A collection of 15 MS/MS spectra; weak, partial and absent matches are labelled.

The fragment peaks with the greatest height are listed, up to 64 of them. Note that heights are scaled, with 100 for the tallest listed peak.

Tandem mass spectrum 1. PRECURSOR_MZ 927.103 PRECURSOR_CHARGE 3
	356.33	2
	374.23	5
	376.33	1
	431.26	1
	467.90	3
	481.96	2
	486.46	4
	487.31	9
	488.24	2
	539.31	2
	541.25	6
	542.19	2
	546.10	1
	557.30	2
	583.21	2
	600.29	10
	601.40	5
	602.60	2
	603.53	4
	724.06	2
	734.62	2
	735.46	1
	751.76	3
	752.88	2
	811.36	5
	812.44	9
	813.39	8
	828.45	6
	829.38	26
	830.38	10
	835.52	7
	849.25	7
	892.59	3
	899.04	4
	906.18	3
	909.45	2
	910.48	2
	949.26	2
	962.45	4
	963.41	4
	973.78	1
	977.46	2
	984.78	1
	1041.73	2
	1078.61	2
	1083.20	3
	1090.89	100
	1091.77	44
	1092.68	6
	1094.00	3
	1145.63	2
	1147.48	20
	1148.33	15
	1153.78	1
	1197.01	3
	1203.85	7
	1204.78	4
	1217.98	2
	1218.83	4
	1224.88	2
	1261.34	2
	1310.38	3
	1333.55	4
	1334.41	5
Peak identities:
962.45 → y10
481.96 → y10^2
849.25 → y16^2
1090.89 → y20^2
1147.48 → y21^2
1203.85 → y22^2
1261.34 → y23^2
374.23 → b4
487.31 → b5
600.29 → b6
909.45 → b16^2
488.24 → b5 13C
601.40 → b6 13C
Proposed peptide: (carb)-ASGDLIPWTVSEQFQDPDFGGLSGGR 80%
Observed mass: 2778.287 Da

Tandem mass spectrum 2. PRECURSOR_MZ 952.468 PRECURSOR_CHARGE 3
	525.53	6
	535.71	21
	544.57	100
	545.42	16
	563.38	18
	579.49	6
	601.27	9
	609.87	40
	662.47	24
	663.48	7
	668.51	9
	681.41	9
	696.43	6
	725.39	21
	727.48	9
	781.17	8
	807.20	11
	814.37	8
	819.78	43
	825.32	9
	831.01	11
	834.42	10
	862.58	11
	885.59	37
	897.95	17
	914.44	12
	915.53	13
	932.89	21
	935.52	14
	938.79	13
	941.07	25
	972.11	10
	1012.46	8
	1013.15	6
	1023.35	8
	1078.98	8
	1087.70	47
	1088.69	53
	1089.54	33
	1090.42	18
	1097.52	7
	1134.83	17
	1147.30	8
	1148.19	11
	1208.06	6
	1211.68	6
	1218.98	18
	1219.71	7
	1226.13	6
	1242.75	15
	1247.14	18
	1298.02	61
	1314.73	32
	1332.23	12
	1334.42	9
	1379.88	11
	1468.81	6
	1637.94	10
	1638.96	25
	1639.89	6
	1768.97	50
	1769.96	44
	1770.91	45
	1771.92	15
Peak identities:
563.38 → y5
662.47 → y6
862.58 → y8
1087.70 → y10
544.57 → y10^2
609.87 → y11^2
914.44 → y16^2
972.11 → y17^2
1134.83 → y20^2
814.37 → b7
1242.75 → b11
1379.88 → b12
1637.94 → b14
819.78 → b14^2
1768.97 → b15
1097.52 → b19^2
1147.30 → b20^2
1211.68 → b21^2
1247.14 → b22^2
1298.02 → b23^2
1012.46 → y18-H2O^2
1088.69 → b19-H2O^2
1332.23 → b24-H2O^2
681.41 → b12-H2O^2 or y18^3
663.48 → y6 13C
1769.96 → b15 13C
Proposed peptide: (carb)-WGDSVLLVDLTHEEMPQSIVEATSR 80%
Observed mass: 2854.382 Da

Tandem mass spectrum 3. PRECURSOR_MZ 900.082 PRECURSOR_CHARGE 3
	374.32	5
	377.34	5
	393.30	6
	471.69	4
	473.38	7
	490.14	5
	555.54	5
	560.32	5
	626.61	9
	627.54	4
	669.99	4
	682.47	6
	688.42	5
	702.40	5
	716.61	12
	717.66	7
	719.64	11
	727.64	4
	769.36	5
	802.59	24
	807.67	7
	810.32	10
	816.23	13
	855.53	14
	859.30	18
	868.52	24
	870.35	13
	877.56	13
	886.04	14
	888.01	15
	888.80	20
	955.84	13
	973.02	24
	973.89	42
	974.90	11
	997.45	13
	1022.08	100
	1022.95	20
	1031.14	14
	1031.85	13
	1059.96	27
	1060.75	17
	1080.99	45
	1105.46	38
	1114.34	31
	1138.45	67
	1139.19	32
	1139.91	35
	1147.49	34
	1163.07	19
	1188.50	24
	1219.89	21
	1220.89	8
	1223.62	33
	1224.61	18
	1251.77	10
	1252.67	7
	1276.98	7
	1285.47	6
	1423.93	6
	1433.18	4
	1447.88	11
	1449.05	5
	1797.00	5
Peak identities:
374.32 → y3
473.38 → y4
716.61 → y6
1447.88 → y12
802.59 → y13^2
859.30 → y14^2
997.45 → y16^2
1105.46 → y18^2
377.34 → b3
490.14 → b4
1251.77 → b10
626.61 → b10^2
1797.00 → b15
1163.07 → b19^2
1219.89 → b20^2
1276.98 → b21^2
688.42 → b6-H2O
1223.62 → a10
717.66 → y6 13C
1252.67 → b10 13C
1449.05 → y12 13C
Proposed peptide: (carb)-SMDLSEYIIRGDDEEWNEVLNK 80%
Observed mass: 2697.224 Da

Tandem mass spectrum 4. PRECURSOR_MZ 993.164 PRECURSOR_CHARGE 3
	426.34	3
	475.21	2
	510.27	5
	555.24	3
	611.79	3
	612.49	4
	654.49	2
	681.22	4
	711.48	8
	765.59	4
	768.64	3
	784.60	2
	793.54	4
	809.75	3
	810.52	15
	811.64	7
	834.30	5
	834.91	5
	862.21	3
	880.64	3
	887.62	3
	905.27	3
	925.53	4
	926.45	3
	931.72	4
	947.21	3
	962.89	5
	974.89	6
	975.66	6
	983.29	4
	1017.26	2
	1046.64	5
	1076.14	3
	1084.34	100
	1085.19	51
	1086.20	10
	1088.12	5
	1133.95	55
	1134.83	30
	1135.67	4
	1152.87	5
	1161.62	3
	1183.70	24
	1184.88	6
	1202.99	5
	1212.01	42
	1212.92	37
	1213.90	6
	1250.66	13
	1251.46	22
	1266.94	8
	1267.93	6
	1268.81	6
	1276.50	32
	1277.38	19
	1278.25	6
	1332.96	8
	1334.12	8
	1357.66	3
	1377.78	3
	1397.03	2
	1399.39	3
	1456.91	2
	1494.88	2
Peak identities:
1084.34 → y19^2
1133.95 → y20^2
1183.70 → y21^2
1212.01 → y22^2
1276.50 → y23^2
1332.96 → y24^2
426.34 → b4
555.24 → b5
612.49 → b6
711.48 → b7
810.52 → b8
793.54 → b8-NH3
811.64 → b8 13C
Proposed peptide: LAQIEGVVPFGANN(deam)AFTMPLHMTFWGK 40%; LAQIEGVVPFGAN(deam)NAFTMPLHMTFWGK 30%
The doubt is over which residue is modified.
Observed mass: 2976.470 Da

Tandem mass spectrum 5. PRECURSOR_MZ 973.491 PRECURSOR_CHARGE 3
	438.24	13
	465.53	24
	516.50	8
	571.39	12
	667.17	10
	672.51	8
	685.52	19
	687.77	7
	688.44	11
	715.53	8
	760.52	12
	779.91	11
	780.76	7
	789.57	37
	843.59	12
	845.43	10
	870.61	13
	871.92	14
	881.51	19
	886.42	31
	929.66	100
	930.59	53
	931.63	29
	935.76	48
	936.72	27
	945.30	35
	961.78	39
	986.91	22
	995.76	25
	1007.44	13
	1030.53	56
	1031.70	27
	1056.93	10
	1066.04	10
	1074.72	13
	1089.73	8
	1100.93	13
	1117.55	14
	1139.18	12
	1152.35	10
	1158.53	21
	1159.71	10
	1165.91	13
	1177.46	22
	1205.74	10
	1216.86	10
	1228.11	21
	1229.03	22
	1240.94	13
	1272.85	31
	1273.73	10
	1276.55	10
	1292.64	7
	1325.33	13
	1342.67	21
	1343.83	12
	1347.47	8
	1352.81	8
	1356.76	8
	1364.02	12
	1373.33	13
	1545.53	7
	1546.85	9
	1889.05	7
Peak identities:
571.39 → y5
685.52 → y6
929.66 → y8
465.53 → y8^2
1216.86 → y10
687.77 → y12^2
845.43 → y15^2
1066.04 → y19^2
1158.53 → b11
1342.67 → b13
715.53 → b14^2
995.76 → b19^2
1117.55 → b21^2
1272.85 → b24^2
1356.76 → y12-H2O
779.91 → y14-H2O^2
871.92 → y16-H2O^2
945.30 → y17^2 or b18^2
1030.53 → y9 or b10
930.59 → y8 13C
1159.71 → b11 13C
1343.83 → b13 13C
Proposed peptide: SGVISDTELQQALSN(deam)GTWTPFNPVTVR 75%; SGVISDTELQ(deam)QALSNGTWTPFNPVTVR 10%
The doubt is over which residue is modified.
Observed mass: 2917.451 Da

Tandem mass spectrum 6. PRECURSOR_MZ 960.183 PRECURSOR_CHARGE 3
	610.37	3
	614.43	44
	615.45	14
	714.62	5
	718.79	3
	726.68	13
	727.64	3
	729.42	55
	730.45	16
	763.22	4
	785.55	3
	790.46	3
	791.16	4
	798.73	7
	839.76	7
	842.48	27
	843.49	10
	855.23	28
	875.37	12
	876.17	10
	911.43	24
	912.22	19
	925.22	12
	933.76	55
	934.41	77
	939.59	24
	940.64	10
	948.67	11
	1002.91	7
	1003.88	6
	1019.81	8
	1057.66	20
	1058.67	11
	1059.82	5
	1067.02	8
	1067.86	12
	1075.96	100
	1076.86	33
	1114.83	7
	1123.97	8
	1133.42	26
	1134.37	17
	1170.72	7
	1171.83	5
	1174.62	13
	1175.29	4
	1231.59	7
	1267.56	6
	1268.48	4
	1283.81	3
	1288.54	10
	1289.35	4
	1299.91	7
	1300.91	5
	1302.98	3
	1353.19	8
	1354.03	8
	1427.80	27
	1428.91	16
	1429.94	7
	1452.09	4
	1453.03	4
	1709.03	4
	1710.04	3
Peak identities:
614.43 → y5
729.42 → y6
842.48 → y7
1057.66 → y9
1170.72 → y10
1283.81 → y11
726.68 → y13^2
790.46 → y14^2
933.76 → y16^2
785.55 → b8
1427.80 → b13
714.62 → b13^2
763.22 → b14^2
798.73 → b15^2
1709.03 → b16
855.23 → b16^2
911.43 → b17^2
1075.96 → b20^2
1133.42 → b21^2
1288.54 → b24^2
615.45 → y5 13C
730.45 → y6 13C
843.49 → y7 13C
1058.67 → y9 13C
1171.83 → y10 13C
1428.91 → b13 13C
1710.04 → b16 13C
Proposed peptide: AAMEALVVEVTK(cam)QPAIISQLDPVNER 25%; AAM(cam)EALVVEVTKQPAIISQLDPVNER 20%; (cam)-AAMEALVVEVTKQPAIISQLDPVNER 15%; AAME(cam)ALVVEVTKQPAIISQLDPVNER 5%
The doubt is over which residue is modified.
Observed mass: 2877.527 Da

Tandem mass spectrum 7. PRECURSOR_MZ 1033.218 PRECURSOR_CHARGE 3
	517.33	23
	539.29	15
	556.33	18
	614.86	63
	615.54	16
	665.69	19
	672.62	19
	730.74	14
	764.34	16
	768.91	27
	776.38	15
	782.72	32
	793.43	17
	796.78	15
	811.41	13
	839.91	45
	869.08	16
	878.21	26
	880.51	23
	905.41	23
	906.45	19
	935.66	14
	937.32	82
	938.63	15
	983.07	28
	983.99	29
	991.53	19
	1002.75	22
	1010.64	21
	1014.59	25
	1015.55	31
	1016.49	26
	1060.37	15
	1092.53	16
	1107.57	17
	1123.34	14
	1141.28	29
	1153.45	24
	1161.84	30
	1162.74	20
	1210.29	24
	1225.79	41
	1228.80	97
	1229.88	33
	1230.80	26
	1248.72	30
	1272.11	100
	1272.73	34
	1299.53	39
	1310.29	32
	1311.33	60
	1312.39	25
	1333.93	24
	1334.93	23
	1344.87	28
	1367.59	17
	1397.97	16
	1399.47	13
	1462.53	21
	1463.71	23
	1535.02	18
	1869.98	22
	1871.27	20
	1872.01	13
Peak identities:
517.33 → y4
793.43 → y6
1228.80 → y10
614.86 → y10^2
672.62 → y11^2
782.72 → y13^2
937.32 → y16^2
1002.75 → y17^2
1272.11 → y23^2
556.33 → b5
1535.02 → b15
796.78 → b16^2
878.21 → b17^2
1869.98 → b18
935.66 → b18^2
983.99 → b19^2
1153.45 → b22^2
1462.53 → b27^2
776.38 → y6-NH3
539.29 → b5-NH3
869.08 → b17-H2O^2
1225.79 → b12 or b23-H2O^2
1229.88 → y10 13C
Proposed peptide: (cam)-GLLSQPGPSSLMPVLGYDPPQLYLTQLR 35%
Observed mass: 3096.632 Da

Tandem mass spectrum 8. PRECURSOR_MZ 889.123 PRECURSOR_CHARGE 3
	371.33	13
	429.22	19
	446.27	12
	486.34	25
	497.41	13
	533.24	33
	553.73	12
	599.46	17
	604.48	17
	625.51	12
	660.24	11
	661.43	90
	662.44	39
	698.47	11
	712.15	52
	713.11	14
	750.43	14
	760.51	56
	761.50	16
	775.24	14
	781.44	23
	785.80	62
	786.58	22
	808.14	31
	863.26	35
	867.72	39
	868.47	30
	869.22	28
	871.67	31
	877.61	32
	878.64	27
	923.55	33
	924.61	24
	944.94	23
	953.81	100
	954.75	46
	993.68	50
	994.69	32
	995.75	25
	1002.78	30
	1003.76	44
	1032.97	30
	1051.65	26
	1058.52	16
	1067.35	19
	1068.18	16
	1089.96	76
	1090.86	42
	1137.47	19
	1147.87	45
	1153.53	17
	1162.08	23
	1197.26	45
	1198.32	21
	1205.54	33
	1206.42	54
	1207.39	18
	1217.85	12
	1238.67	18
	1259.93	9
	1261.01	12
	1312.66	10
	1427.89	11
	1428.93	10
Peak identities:
446.27 → y4
533.24 → y5
604.48 → y6
661.43 → y7
760.51 → y8
923.55 → y9
1051.65 → y10
1312.66 → y12
1427.89 → y13
1162.08 → y21^2
1205.54 → y22^2
781.44 → b7
993.68 → b9
497.41 → b9^2
1238.67 → b11
808.14 → b14^2
953.81 → b16^2
1067.35 → b19^2
863.26 → b15-H2O^2
662.44 → y7 13C
761.50 → y8 13C
924.61 → y9 13C
994.69 → b9 13C
1428.93 → y13 13C
Proposed peptide: (cam)-VVSPIIDVINMDNFQYVGASADLK 65%
Observed mass: 2664.347 Da

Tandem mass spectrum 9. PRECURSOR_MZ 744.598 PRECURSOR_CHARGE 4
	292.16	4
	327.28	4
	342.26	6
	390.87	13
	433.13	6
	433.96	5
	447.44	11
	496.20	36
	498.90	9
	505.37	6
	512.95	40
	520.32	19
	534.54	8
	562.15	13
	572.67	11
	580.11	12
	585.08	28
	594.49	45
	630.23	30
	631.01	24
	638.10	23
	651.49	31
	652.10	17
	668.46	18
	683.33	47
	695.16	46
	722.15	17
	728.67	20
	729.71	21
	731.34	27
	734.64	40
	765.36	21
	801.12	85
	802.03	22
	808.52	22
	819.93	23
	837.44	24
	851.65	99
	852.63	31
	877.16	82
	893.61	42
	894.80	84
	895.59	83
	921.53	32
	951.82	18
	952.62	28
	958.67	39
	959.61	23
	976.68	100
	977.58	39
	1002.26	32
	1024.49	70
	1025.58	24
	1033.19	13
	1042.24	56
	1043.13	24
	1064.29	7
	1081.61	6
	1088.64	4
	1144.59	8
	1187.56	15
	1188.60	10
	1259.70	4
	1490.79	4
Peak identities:
837.44 → y6
1144.59 → y9
1259.70 → y10
630.23 → y10^2
496.20 → y12^3
801.12 → y13^2
534.54 → y13^3
851.65 → y14^2
894.80 → y15^2
976.68 → y16^2
651.49 → y16^3
1042.24 → y17^2
765.36 → y19^3
292.16 → b2
520.32 → b4
683.33 → b5
342.26 → b5^2
390.87 → b6^2
893.61 → b7
447.44 → b7^2
1024.49 → b8
512.95 → b8^2
1187.56 → b9
594.49 → b9^2
638.10 → b10^2
1490.79 → b12
695.16 → y17^3 or y11^2
1025.58 → b8 13C
1188.60 → b9 13C
Proposed peptide: YKVEYPIMYSTDPEN(deam)GHIFNC(cam)IQR 95%
Explained intensity: 55%
Observed mass: 2974.363 Da

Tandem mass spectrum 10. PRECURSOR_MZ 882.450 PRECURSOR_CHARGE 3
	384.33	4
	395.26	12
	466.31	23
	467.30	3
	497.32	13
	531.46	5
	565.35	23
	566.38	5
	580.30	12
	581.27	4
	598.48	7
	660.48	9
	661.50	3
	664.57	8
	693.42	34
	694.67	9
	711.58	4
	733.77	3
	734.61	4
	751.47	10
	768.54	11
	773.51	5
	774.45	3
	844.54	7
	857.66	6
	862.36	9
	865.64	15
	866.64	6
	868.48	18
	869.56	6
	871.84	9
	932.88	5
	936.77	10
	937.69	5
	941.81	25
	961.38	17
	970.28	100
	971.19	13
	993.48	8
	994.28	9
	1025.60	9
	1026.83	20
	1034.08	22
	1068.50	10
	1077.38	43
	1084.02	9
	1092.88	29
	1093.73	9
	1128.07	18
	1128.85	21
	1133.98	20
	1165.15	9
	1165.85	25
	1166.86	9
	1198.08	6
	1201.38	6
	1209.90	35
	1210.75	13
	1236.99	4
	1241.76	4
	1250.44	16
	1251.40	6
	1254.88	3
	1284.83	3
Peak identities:
531.46 → y5
660.48 → y6
773.51 → y7
844.54 → y8
694.67 → b12^2
936.77 → b16^2
993.48 → b17^2
1165.15 → b20^2
693.42 → b6-NH3
751.47 → b13^2 or y13^2
1250.44 → b22^2 or y22-H2O^2
661.50 → y6 13C
774.45 → y7 13C
Proposed peptide: KFGYVDFESAEDLEK(carb)ALELTGLK 40%
Observed mass: 2644.328 Da

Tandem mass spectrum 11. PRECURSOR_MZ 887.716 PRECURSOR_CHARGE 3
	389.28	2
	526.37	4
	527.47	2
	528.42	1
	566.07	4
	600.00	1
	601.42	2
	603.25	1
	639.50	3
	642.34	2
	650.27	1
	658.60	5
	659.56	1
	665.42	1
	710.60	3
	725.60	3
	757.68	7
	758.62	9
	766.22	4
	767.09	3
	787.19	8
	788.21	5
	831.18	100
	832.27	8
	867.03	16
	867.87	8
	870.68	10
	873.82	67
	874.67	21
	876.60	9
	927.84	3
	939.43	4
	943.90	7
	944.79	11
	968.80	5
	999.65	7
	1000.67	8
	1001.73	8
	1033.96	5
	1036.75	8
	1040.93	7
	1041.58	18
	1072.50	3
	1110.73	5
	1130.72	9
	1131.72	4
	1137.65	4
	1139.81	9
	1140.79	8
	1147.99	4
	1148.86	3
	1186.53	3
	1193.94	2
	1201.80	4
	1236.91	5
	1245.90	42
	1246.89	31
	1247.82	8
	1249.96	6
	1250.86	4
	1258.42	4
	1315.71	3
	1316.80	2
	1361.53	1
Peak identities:
639.50 → y5
710.60 → y6
870.68 → y7
999.65 → y8
1130.72 → y9
566.07 → y9^2
1201.80 → y10
1315.71 → y11
658.60 → y11^2
787.19 → y14^2
944.79 → y16^2
1139.81 → y19^2
1245.90 → y21^2
831.18 → y21^3
758.62 → b19^3
1258.42 → b21^2
1072.50 → b8-NH3
1131.72 → y9 13C
1316.80 → y11 13C
Proposed peptide: (carb)-KPDC(cam)DDWESGLNAMEC(cam)ALHLEK 85%; K(carb)PDC(cam)DDWESGLNAMEC(cam)ALHLEK 5%
The doubt is over which residue is modified.
Explained intensity: 42%
Observed mass: 2660.126 Da

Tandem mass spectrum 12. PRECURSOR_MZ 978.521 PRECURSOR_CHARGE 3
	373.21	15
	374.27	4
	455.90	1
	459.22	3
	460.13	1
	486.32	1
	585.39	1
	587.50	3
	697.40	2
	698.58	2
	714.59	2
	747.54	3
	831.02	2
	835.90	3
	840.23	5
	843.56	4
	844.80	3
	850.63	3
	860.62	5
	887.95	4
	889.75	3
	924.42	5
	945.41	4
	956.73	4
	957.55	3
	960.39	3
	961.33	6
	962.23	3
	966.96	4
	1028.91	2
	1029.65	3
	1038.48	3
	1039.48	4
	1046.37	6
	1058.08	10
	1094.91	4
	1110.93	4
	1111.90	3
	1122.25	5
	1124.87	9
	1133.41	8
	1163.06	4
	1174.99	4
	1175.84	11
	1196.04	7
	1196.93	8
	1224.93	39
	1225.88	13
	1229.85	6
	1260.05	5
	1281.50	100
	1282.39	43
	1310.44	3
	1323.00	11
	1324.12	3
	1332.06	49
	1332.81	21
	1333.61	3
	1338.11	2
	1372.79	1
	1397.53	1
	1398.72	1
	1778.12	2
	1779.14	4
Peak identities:
373.21 → y3
486.32 → y4
585.39 → y5
714.59 → y6
843.56 → y7
956.73 → y8
1332.81 → y24^2
1778.12 → b16
889.75 → b16^2
1046.37 → b19^2
1110.93 → b20^2
1224.93 → b22^2
1281.50 → b23^2
1332.06 → b24^2
831.02 → b15-H2O^2
1323.00 → b24-H2O^2
374.27 → y3 13C
957.55 → y8 13C
Proposed peptide: (cam)-VLETPQEIHTVSSEAVSLLEEVITPR 25%; VLETPQEIHTVSSE(cam)AVSLLEEVITPR 5%; VLETPQEIH(cam)TVSSEAVSLLEEVITPR 5%
The doubt is over which residue is modified.
Observed mass: 2932.541 Da

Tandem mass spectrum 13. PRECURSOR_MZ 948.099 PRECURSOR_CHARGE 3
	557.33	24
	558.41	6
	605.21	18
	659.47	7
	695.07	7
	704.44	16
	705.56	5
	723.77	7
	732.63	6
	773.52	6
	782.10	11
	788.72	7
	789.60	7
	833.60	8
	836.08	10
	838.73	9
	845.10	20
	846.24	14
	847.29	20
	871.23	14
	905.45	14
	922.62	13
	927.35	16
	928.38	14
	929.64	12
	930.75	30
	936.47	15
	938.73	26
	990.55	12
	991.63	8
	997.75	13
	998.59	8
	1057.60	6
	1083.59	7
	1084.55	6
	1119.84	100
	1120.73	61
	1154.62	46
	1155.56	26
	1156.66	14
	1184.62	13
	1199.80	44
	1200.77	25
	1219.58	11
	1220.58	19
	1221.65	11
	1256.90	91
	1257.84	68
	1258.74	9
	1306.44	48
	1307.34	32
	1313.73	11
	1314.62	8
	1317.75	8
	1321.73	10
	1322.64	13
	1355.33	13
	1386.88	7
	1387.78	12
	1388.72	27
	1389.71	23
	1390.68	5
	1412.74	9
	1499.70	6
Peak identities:
1057.60 → y9
1154.62 → y10
1317.75 → y11
723.77 → y12^2
997.75 → y17^2
1119.84 → y19^2
1199.80 → y20^2
1256.90 → y21^2
1306.44 → y22^2
871.23 → y22^3
605.21 → b5
936.47 → b8
845.10 → b14^2
836.08 → b14-H2O^2
1155.56 → y10 13C
Proposed peptide: (cam)-SSVNC(cam)PFSSQDMKYPSPFFVFGEK 65%
Observed mass: 2841.275 Da

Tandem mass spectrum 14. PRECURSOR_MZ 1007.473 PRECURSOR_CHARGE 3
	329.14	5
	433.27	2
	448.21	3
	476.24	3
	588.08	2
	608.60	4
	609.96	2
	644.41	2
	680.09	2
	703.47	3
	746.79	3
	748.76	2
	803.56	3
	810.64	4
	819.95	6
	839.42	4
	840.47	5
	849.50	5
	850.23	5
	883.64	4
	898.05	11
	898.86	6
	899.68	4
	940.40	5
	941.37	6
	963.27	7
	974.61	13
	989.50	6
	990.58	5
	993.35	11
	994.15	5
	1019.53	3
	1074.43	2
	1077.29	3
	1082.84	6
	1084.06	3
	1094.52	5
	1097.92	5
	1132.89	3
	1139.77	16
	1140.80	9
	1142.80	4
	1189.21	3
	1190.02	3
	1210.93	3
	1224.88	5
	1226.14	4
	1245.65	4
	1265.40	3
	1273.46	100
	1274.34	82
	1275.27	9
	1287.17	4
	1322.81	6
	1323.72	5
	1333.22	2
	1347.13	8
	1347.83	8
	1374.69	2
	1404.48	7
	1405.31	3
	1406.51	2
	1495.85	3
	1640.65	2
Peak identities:
803.56 → y6
883.64 → y14^2
1139.77 → y18^2
1189.21 → y19^2
1273.46 → y21^2
898.05 → y22^3
974.61 → y24^3
329.14 → b3
476.24 → b4
644.41 → b6
839.42 → b8-H2O
840.47 → b8-NH3
Proposed peptide: (carb)-GLDFPAVNWVLQFDC(cam)PEDANTYIHR 85%
Explained intensity: 36%
Observed mass: 3019.397 Da

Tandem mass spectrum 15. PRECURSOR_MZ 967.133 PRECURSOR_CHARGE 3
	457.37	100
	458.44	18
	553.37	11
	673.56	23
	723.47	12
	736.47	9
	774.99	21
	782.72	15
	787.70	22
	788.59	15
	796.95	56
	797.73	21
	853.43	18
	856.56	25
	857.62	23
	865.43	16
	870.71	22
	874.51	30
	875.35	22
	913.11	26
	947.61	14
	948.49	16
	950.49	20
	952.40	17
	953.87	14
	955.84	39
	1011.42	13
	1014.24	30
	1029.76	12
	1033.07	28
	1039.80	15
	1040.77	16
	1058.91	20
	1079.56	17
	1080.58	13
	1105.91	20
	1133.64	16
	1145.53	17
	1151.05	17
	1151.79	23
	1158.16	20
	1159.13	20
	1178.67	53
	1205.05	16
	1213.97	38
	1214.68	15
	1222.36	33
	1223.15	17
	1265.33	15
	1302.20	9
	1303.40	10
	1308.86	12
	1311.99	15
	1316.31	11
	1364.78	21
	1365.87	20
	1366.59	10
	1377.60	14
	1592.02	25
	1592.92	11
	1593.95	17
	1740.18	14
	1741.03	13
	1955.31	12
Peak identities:
457.37 → y4
673.56 → y6
874.51 → y8
1145.53 → y20^2
723.47 → b6
1079.56 → b9
1178.67 → b10
1364.78 → b11
1592.02 → b13
1222.36 → b21^2
1377.60 → b24^2
856.56 → y8-H2O
458.44 → y4 13C
1080.58 → b9 13C
1365.87 → b11 13C
1592.92 → b13 13C
Proposed peptide: (carb)-VHNESILDQVWNIFSEASNSEPVNK 85%
Explained intensity: 33%
Observed mass: 2898.377 Da

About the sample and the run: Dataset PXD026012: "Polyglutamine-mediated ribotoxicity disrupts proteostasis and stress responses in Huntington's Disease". Species in the dataset: Homo sapiens and Mus musculus. The digestion used trypsin. Fragment masses are of low resolution, good to about 0.5 m/z.